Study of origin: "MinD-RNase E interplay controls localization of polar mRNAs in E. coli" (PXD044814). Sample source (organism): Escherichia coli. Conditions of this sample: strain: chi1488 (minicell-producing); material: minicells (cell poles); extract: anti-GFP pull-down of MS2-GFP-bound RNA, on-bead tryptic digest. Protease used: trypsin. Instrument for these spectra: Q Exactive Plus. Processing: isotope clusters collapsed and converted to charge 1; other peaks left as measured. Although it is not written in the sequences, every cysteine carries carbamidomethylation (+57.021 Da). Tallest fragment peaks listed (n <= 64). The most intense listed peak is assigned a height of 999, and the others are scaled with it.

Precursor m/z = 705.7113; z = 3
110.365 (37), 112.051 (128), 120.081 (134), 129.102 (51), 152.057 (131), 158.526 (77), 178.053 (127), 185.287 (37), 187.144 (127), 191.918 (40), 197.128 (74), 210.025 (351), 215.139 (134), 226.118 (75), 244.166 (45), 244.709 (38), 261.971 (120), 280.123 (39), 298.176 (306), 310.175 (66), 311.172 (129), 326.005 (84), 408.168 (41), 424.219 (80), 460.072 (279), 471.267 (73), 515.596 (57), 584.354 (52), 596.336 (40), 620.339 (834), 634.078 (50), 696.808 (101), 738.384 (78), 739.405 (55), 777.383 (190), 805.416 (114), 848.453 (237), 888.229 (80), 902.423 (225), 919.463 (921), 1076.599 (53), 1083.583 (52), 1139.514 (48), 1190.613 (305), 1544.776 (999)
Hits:
* LTTIANALGNNINGQPVNYK | 0.90
Modifications: none | Chemical formula: C92H151N27O30 | Precursor error: +0.0 ppm | Share of listed intensity explained: 41% | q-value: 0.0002
Fragment matches: 129.102: y1-H2O; 187.144: a2; 197.128: b2-H2O; 215.139: b2; 226.118: int QP; 298.176: b3-H2O; 310.175: y2; 311.172: int PVN; 424.219: y3; 596.336: b6-H2O; 620.339: y5; 805.416: y7; 919.463: y8; 1083.583: b11